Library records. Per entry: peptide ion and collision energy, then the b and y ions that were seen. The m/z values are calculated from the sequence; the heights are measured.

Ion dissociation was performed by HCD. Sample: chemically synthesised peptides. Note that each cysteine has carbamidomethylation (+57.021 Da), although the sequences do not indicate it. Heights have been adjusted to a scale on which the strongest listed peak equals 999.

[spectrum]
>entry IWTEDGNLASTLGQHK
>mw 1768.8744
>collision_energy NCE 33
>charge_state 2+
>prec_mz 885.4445
#ProductMz	abundance	assignment
147.113	236	y1
284.172	335	y2
300.171	659	b2
401.218	148	b3
469.252	342	y4
582.336	332	y5
683.383	427	y6
735.863	163	y14²⁺
770.416	765	y7
841.453	997	y8
954.537	287	y9
1125.601	577	y11
1240.628	468	y12
1369.671	388	y13
1470.718	999	y14

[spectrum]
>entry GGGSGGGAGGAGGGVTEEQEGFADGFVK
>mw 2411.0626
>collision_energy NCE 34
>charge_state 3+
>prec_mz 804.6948
#ProductMz	abundance	assignment
147.113	348	y1
450.271	810	y4
565.298	443	y5
636.335	628	y6
783.404	428	y7
840.425	999	y8
969.468	422	y9

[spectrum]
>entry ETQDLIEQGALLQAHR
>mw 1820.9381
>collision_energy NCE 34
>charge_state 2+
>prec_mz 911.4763
#ProductMz	abundance	assignment
175.119	399	y1
231.098	41	b2
312.178	144	y2
383.215	175	y3
474.183	175	b4
511.274	164	y4
587.267	141	b5
618.346	27	y11²⁺
624.358	193	y5
700.351	29	b6
737.442	158	y6
808.479	105	y7
865.500	530	y8
993.559	452	y9
1122.601	999	y10
1235.686	541	y11
1348.770	97	y12
1463.797	115	y13

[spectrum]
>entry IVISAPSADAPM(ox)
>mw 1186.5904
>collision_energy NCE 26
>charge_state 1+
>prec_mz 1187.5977
#ProductMz	abundance	assignment
213.160	30	b2
263.106	350	y2
326.244	20	b3
334.143	80	y3
413.276	20	b4
449.170	20	y4
484.313	120	b5
520.207	20	y5
581.366	20	b6
668.398	20	b7
704.292	999	y7
739.435	50	b8
775.329	160	y8
854.462	120	b9
862.361	90	y9
925.499	310	b10
975.445	50	y10
1022.552	10	b11

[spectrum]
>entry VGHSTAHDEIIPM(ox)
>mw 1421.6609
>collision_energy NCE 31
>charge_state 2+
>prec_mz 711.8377
#ProductMz	abundance	assignment
166.053	130	y1
263.106	999	y2
376.190	30	y3
467.704	90	b9²⁺
524.246	70	b10²⁺
553.273	20	b6
690.332	30	b7
805.359	30	b8
934.401	80	b9
1047.485	180	b10
1160.569	280	b11

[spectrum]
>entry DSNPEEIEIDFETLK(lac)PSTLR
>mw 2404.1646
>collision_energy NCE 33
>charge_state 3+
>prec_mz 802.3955
#ProductMz	abundance	assignment
175.119	188	y1
287.171	39	y5²⁺
288.203	27	y2
317.109	53	b3
387.229	46	y6²⁺
389.251	42	y3
573.336	999	y5
672.247	54	b6
773.452	329	y6
785.331	64	b7
886.536	236	y7
914.374	79	b8
987.583	194	y8
1027.458	45	b9
1116.626	58	y9
1378.721	85	y11

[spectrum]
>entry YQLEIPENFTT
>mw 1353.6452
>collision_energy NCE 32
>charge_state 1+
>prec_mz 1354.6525
#ProductMz	abundance	assignment
221.113	50	y2
292.129	999	b2
368.182	20	y3
405.213	559	b3
482.225	50	y4
534.256	529	b4
611.267	30	y5
647.340	50	b5
708.320	879	y6
821.404	110	y7
873.435	10	b7
1134.547	10	b9

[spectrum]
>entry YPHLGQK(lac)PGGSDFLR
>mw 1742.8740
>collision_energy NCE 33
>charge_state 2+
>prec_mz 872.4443
#ProductMz	abundance	assignment
175.119	241	y1
261.123	47	b2
288.203	47	y2
398.182	286	b3
435.271	242	y3
511.266	93	b4
524.775	22	y9²⁺
550.298	21	y4
568.288	30	b5
694.352	21	y6
696.346	55	b6
742.386	680	y13²⁺
751.373	60	y7
790.913	172	y14²⁺
848.426	776	y8
896.462	90	b7
1048.542	181	y9
1176.601	87	y10
1233.622	999	y11
1309.617	38	b12
1346.706	499	y12
1483.765	207	y13

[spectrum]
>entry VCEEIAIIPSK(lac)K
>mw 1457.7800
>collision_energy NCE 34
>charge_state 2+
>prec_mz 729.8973
#ProductMz	abundance	assignment
147.113	20	y1
347.229	128	y2
434.261	72	y3
531.314	999	y4
644.398	219	y5
757.482	85	y6
828.519	243	y7
941.603	95	y8
1070.646	60	y9
1199.688	81	y10

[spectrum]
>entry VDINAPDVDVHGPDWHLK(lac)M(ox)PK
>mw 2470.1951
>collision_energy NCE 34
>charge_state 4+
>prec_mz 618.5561
#ProductMz	abundance	assignment
147.113	670	y1
215.103	999	b2
244.166	519	y2
391.201	282	y3
421.234	196	y6²⁺
514.273	528	y7²⁺
582.959	141	y14³⁺
648.824	457	y10²⁺
653.652	889	y16³⁺
677.332	101	y17³⁺
704.401	332	y5
717.353	678	y11²⁺
766.888	276	y12²⁺
824.401	266	y13²⁺
873.935	189	y14²⁺
931.449	303	y15²⁺
979.975	572	y16²⁺
1027.539	225	y7
1041.008	140	b18²⁺
1239.619	141	y9
1296.641	359	y10
1433.699	153	y11

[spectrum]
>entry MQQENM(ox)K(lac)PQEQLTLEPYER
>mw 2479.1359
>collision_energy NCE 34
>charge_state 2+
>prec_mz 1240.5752
#ProductMz	abundance	assignment
175.119	166	y1
260.106	153	b2
388.165	72	b3
564.278	925	y4
693.320	337	y5
778.286	74	b6
806.404	170	y6
907.452	298	y7
978.402	61	b7
1020.536	90	y8
1148.595	169	y9
1502.749	999	y12
1702.865	119	y13

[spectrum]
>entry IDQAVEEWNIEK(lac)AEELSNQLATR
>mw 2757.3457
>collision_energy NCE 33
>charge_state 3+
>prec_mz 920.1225
#ProductMz	abundance	assignment
175.119	607	y1
229.118	280	b2
276.167	108	y2
347.204	319	y3
357.177	226	b3
428.214	225	b4
460.288	189	y4
527.282	186	b5
702.389	363	y6
785.368	169	b7
789.421	999	y7
902.505	491	y8
1031.548	305	y9
1085.490	159	b9
1160.591	704	y10
1166.077	210	y19²⁺
1198.574	126	b10
1231.628	679	y11
1431.744	167	y12
1560.786	184	y13

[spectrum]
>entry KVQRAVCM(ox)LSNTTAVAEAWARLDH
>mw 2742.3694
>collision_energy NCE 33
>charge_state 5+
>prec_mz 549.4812
#ProductMz	abundance	assignment
156.077	999	y1
228.171	20	b2
271.104	70	y2
330.505	20	b8³⁺
341.722	20	b6²⁺
356.229	10	b3
384.188	50	y3
389.868	20	y10³⁺
397.211	50	b10³⁺
399.206	100	y6²⁺
421.737	80	b7²⁺
434.725	180	y7²⁺
435.225	110	b11³⁺
468.908	60	b12³⁺
495.255	200	b8²⁺
499.246	210	y8²⁺
526.269	40	b14³⁺
534.765	549	y9²⁺
540.289	70	y4
551.797	160	b9²⁺
584.299	250	y10²⁺
595.313	140	b10²⁺
611.326	190	y5
619.817	220	y11²⁺
652.334	170	b11²⁺
670.341	40	y12²⁺
702.858	60	b12²⁺
735.370	30	b20³⁺
788.900	10	b14²⁺
797.405	140	y6
838.435	20	b15²⁺
868.442	130	y7
997.485	60	y8
1068.522	80	y9

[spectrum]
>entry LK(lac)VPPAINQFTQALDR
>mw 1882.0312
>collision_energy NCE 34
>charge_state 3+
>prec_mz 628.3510
#ProductMz	abundance	assignment
175.119	585	y1
290.146	134	y2
304.194	74	b5²⁺
314.207	660	b2
396.255	44	b7²⁺
403.230	135	y3
413.276	581	b3
453.276	32	b8²⁺
474.267	333	y4
510.329	57	b4
602.326	291	y5
603.317	111	y10²⁺
678.419	571	b6
703.373	999	y6
735.889	152	y13²⁺
791.503	318	b7
850.442	712	y7
905.545	51	b8
978.500	270	y8
1092.543	252	y9
1205.627	26	y10
1373.717	40	y12